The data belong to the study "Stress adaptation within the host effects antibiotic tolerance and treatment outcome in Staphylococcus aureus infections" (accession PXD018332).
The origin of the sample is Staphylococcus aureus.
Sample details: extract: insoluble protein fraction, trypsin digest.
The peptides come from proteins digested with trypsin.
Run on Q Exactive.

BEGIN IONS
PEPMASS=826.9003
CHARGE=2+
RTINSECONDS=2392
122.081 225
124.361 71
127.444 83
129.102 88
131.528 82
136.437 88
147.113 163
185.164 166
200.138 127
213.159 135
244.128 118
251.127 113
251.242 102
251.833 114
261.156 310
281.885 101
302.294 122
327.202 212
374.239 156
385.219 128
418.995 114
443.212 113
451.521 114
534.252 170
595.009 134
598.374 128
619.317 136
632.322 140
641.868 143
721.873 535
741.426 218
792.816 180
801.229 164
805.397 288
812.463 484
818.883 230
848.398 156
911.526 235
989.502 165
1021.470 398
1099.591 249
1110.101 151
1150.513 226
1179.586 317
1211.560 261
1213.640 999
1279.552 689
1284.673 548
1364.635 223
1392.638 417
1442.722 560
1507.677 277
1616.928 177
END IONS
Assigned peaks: 147.113 y(1) +K | 261.156 y(2) +N | 374.239 y(3) +L | 632.322 y(5) +EE | 848.398 y(7) +TD | 385.219 b(3) +RVE | 619.317 b(5) +YA | 805.397 b(6) +W | 1021.470 b(8) +TD | 1150.513 b(9) +E | 1279.552 b(10) +E | 1392.638 b(11) +L | 129.102 y(1)-H2O | 244.128 y(2)-NH3 | 1364.635 a(11)
Proposed sequence: RVEYAWTDEELNK, 99%
PTMs: none
Theoretical neutral mass: 1651.7842 Da
Precursor mass error: +1.1 ppm
Matched intensity: 30%
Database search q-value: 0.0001
Precursor neutral mass: 1651.786 Da
Order not fixed by the main ion series: R1-E3, Y4-A5, T7-D8